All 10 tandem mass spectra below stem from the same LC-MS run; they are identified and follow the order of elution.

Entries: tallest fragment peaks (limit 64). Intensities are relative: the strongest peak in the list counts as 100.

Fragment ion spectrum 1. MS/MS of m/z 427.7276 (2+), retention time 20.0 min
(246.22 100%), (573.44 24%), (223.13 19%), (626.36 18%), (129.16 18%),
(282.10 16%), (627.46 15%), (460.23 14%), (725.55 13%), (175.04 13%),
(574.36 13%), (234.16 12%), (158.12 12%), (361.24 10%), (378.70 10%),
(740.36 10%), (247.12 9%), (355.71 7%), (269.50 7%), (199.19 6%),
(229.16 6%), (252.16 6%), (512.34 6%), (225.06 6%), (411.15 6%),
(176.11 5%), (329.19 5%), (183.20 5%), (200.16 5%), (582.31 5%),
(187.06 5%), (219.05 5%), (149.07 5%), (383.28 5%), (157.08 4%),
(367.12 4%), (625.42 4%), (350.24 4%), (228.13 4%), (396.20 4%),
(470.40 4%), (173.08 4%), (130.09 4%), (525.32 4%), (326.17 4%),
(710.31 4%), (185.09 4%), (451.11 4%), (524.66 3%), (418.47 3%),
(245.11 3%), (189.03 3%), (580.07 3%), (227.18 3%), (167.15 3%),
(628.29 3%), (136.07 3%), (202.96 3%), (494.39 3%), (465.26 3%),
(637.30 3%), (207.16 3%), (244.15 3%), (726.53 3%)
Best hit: GSHLVDAR 99%
Modified residues: none | Molecular formula: C35H59N13O12 | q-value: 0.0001 | Protein: L-lysine-epsilon aminotransferase (lat, I7FH82)
Fragment matches: 246.22 is y2; 573.44 is y5; 282.10 is b3; 460.23 is y4; 175.04 is y1; 158.12 is y1-NH3; 361.24 is y3; 229.16 is y2-NH3; 157.08 is y1-H2O; 228.13 is y2-H2O; 710.31 is y6; 494.39 is b5

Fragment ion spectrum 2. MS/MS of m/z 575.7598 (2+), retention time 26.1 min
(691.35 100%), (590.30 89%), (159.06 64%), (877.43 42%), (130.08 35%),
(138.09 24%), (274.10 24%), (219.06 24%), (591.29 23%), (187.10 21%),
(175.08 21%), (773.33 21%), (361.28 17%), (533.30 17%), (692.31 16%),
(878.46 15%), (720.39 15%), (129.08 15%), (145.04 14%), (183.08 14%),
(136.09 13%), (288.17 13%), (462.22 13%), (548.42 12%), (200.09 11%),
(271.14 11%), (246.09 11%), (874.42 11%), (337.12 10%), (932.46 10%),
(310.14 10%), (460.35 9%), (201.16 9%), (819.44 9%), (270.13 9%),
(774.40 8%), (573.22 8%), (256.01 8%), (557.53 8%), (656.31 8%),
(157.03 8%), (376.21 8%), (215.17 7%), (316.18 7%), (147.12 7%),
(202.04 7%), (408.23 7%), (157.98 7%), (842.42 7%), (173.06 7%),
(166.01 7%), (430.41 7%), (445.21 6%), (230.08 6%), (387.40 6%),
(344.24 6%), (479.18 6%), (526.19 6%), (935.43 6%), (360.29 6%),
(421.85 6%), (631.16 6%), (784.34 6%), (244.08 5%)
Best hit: SGEWTGATGER 99%
Modified residues: none | Molecular formula: C47H71N15O19 | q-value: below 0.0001 | Protein: Glucose-6-phosphate isomerase (pgi, A0R3N9)
Fragment matches: 691.35 is y7; 590.30 is y6; 159.06 is immonium W; 877.43 is y8; 274.10 is b3; 591.29 is y6 isotope; 175.08 is y1; 361.28 is y3; 533.30 is y5; 692.31 is y7 isotope; 878.46 is y8 isotope; 145.04 is b2; 462.22 is y4; 246.09 is a3; 256.01 is b3-H2O; 157.03 is y1-H2O; 445.21 is y4-NH3; 344.24 is y3-NH3

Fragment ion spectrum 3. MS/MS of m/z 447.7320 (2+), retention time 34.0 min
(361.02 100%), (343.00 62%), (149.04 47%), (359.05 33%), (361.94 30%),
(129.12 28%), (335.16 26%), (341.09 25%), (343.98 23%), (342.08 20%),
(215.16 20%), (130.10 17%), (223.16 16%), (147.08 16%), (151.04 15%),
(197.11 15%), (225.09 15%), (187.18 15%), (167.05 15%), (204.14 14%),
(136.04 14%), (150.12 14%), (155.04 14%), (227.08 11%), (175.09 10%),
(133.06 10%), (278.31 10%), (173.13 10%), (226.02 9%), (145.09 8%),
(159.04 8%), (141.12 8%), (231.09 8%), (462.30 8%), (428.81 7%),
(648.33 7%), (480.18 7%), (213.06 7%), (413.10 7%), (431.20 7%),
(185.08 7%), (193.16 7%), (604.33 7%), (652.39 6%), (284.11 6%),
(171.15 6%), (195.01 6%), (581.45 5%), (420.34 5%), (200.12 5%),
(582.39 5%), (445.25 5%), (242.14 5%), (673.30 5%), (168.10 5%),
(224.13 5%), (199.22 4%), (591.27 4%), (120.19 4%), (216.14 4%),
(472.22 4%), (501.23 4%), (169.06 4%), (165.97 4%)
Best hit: ELATEFGK 90%
Modified residues: none | Molecular formula: C40H63N9O14 | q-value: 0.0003 | Protein: Glutaryl-CoA dehydrogenase (MSMEG_5267, A0R2X4)
Fragment matches: 129.12 is y1-H2O; 215.16 is a2; 147.08 is y1; 225.09 is b2-H2O; 187.18 is y2-NH3; 204.14 is y2; 462.30 is y4-H2O; 480.18 is y4; 652.39 is y6; 673.30 is b6-H2O; 120.19 is immonium F

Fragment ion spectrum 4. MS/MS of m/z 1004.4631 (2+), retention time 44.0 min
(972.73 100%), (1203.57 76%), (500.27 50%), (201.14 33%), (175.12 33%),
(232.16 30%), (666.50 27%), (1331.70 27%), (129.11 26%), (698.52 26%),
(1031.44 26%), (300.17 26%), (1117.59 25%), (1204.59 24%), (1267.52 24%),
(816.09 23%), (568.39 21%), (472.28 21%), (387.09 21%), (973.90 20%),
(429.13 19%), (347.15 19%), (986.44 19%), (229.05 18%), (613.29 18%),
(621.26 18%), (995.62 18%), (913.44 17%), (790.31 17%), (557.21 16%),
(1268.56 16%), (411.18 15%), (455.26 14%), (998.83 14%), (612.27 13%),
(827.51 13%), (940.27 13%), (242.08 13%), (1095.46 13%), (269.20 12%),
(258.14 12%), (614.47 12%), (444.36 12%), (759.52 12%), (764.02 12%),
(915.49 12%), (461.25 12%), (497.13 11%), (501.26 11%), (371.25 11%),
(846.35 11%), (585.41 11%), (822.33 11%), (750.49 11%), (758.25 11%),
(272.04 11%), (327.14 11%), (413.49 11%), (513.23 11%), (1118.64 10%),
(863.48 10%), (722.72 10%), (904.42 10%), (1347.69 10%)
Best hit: AELDALKGDGGSSWGNQM[Oxidation]R 99%
Modified residues: oxidation on M18 | Molecular formula: C82H130N26O31S | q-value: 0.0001 | Protein: Peptide chain release factor 2 (prfB, A0QU58)
Fragment matches: 500.27 is b5; 201.14 is b2; 175.12 is y1; 698.52 is y13++; 1267.52 is y12; 472.28 is a5; 429.13 is b4; 613.29 is b6; 621.26 is y5; 995.62 is precursor-H2O++; 913.44 is b9; 790.31 is y6-NH3 or y15++; 1268.56 is y12 isotope; 411.18 is b4-H2O; 1095.46 is y10; 501.26 is b5 isotope; 585.41 is a6; 904.42 is y17++

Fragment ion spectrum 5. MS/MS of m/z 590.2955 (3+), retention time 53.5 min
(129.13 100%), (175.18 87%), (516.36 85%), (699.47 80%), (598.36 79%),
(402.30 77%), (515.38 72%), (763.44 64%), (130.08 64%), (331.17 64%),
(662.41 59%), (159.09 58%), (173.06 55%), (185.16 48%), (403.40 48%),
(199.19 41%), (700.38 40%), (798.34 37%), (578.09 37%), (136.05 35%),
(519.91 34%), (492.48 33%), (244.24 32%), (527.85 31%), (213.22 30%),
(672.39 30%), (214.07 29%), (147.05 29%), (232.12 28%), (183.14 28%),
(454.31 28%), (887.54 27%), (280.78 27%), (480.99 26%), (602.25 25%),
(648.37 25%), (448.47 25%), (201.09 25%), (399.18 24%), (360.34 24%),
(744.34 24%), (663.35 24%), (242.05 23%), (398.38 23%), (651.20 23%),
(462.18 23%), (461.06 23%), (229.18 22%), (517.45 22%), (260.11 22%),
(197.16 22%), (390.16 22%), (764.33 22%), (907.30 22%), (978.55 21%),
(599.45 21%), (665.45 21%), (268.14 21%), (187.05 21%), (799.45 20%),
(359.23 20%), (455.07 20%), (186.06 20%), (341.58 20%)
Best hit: MKFEQDQVTM[Oxidation]LAGVR 99%
Modified residues: oxidation on M10 | Molecular formula: C75H125N21O24S2 | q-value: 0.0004 | Protein: Chorismate synthase (aroC, A0QWQ9)
Fragment matches: 175.18 is y1; 402.30 is y4; 515.38 is y5; 763.44 is y7; 331.17 is y3; 662.41 is y6; 798.34 is b14++; 232.12 is a2; 454.31 is b7++; 663.35 is y6 isotope; 260.11 is b2; 390.16 is b6++ or b3-NH3; 764.33 is y7 isotope; 907.30 is b7

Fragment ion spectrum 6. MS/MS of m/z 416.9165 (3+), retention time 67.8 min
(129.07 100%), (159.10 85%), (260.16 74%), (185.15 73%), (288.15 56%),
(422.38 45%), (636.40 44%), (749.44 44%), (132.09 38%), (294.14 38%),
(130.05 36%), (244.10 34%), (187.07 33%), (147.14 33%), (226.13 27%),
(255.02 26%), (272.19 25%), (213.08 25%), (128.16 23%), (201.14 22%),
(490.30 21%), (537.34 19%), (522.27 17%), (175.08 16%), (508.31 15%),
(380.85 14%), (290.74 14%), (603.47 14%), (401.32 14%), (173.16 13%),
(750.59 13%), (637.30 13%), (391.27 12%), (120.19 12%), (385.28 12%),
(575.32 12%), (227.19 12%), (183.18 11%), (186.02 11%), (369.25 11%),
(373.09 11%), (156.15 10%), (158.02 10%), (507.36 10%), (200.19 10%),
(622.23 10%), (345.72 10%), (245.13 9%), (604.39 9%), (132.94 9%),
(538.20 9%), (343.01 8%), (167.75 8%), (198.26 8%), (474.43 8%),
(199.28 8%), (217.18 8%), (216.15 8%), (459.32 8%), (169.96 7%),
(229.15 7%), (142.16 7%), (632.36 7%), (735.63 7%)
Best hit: IVTWLVDKFK 99%
Modified residues: none | Molecular formula: C62H97N13O14 | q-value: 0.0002 | Protein: Chaperone protein DnaK (dnaK, A0QQC8)
Fragment matches: 129.07 is y1-H2O; 159.10 is immonium W; 185.15 is a2; 422.38 is y3; 636.40 is y5; 749.44 is y6; 294.14 is y2; 147.14 is y1; 213.08 is y5+++ or b2; 537.34 is y4; 750.59 is y6 isotope; 637.30 is y5 isotope; 120.19 is immonium F; 538.20 is y4 isotope; 459.32 is y7-H2O++

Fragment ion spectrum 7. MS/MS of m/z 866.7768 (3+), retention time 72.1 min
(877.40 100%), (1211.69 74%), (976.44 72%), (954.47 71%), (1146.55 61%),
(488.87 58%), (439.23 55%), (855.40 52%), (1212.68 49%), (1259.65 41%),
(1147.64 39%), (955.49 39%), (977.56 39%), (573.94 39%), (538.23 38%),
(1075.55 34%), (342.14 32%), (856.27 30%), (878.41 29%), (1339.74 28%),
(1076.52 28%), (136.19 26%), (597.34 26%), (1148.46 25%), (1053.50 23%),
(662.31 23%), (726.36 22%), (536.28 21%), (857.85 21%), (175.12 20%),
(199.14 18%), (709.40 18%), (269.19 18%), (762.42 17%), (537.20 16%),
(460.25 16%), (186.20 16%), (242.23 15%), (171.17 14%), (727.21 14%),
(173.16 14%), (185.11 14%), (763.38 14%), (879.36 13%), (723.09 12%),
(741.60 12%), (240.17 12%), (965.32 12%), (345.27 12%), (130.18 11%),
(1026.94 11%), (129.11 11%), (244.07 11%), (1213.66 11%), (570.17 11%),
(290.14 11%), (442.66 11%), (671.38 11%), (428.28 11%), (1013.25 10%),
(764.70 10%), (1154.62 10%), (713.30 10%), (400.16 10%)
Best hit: RDYTPEDVVALQGTVVEEHTLAR 99%
Modified residues: none | Molecular formula: C112H180N32O39 | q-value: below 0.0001 | Protein: Isocitrate lyase (icl, I7G4E1)
Fragment matches: 877.40 is b7; 1211.69 is y11; 976.44 is b8; 954.47 is y8; 1146.55 is b10; 488.87 is b8++; 439.23 is b7++; 855.40 is y7; 1259.65 is b11; 1147.64 is b10 isotope; 955.49 is y8 isotope; 977.56 is b8 isotope; 573.94 is b10++; 538.23 is b9++; 1075.55 is b9; 856.27 is y7 isotope; 878.41 is b7 isotope; 1339.74 is y12; 1076.52 is b9 isotope; 136.19 is immonium Y; 597.34 is y5; 1053.50 is y9; 726.36 is y6; 536.28 is b4; 175.12 is y1; 709.40 is y6-NH3; 762.42 is b6 or y14++; 460.25 is y4; 727.21 is y6 isotope; 723.09 is b13++; 129.11 is a1; 244.07 is a2; 428.28 is y7++; 1154.62 is y10

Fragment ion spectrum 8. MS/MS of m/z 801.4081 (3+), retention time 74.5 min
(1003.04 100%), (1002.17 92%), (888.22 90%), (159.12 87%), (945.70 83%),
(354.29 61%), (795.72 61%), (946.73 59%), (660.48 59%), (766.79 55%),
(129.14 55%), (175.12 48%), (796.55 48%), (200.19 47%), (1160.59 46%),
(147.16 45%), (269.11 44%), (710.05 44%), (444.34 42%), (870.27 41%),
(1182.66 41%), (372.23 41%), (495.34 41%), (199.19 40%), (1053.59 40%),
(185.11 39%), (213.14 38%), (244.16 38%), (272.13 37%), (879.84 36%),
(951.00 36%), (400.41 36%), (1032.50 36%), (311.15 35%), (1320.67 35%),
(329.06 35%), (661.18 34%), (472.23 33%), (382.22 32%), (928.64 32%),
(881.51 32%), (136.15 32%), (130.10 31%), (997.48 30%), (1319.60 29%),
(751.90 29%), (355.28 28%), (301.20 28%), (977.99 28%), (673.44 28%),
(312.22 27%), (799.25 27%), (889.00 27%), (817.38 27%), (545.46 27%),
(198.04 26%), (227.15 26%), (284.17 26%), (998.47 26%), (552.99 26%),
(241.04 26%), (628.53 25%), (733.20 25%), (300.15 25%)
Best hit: AGTGLLDGWLVHEGDHAQIEGVK 99%
Modified residues: none | Molecular formula: C106H164N30O34 | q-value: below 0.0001 | Protein: Phosphoenolpyruvate transferase (fbiA, A0QTG2)
Fragment matches: 1002.17 is y18++; 888.22 is y16++; 159.12 is immonium W; 945.70 is y17++; 795.72 is precursor-H2O+++; 660.48 is y12++; 766.79 is y14++; 129.14 is b2; 147.16 is y1; 710.05 is y13++; 1182.66 is y11; 1053.59 is y10; 400.41 is b5; 881.51 is y8; 1319.60 is y12; 673.44 is y6; 545.46 is y5; 628.53 is b7

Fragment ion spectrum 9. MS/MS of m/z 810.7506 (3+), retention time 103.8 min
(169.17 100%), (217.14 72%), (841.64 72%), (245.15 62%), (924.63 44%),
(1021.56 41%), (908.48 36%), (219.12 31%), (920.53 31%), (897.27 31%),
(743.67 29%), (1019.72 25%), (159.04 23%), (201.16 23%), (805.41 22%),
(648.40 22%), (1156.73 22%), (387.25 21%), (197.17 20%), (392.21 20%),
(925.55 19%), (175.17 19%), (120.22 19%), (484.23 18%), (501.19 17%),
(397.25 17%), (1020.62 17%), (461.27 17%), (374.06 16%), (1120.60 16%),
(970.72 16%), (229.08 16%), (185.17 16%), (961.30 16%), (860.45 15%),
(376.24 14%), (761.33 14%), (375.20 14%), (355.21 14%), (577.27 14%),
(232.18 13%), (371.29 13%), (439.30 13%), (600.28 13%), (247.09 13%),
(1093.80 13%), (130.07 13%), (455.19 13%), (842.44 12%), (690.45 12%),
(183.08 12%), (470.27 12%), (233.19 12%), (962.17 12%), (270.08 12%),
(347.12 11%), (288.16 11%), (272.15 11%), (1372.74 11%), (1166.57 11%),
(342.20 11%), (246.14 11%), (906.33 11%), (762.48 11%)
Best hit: LMFVEEPVLSEHVDGFVDVLR 99%
Modified residues: none | Molecular formula: C111H172N26O33S | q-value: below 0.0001 | Protein: Mandelate racemase/muconate lactonizing protein (Galactonate dehydratase) (MSMEI_6017, I7GG66)
Fragment matches: 217.14 is a2; 841.64 is y15++; 245.15 is b2; 920.53 is y8; 743.67 is y13++; 1019.72 is y9; 805.41 is y7; 1156.73 is y10; 387.25 is y3; 392.21 is b3; 175.17 is y1; 120.22 is immonium F; 1020.62 is y9 isotope; 970.72 is y17++; 1093.80 is y19++; 288.16 is y2; 1372.74 is y12; 906.33 is y16++ or b16-H2O++

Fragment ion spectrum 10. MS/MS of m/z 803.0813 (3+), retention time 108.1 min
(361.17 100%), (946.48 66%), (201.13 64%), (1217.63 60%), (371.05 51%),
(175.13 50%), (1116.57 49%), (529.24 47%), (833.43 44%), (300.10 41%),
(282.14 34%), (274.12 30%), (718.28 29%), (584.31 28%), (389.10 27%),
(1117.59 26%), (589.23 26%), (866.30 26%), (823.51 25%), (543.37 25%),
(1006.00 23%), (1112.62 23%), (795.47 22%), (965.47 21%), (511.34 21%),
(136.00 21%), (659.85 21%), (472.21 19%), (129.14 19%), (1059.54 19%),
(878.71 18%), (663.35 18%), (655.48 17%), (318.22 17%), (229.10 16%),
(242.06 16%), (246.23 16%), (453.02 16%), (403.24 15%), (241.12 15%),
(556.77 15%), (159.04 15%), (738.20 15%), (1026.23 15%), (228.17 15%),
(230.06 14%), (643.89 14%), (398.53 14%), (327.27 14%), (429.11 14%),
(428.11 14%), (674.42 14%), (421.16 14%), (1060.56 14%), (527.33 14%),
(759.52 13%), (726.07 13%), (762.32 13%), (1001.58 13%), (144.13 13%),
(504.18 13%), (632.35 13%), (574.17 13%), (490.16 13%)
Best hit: DLQEEFGLSYLFVAHDLGVVR 99%
Modified residues: none | Molecular formula: C111H167N27O33 | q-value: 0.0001 | Protein: Oligopeptide transport ATP-binding protein AppF (MSMEG_0639, A0QQ61)
Fragment matches: 201.13 is a2; 175.13 is y1; 274.12 is y2; 823.51 is y15++; 543.37 is y5; 1112.62 is y10; 795.47 is y7; 965.47 is y9; 136.00 is immonium Y; 229.10 is b2; 556.77 is y10++; 1026.23 is y18++; 762.32 is b6

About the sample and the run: Source species: Mycolicibacterium smegmatis. Sample conditions: material: whole cells; medium: Middlebrook 7H9; time: mid-exponential phase (OD600 0.8); genotype: nagA deletion mutant. Enzyme used for proteolysis: trypsin. The mass spectrometer used for acquisition was Orbitrap Fusion. MS2 resolution: low (0.5 m/z tolerance).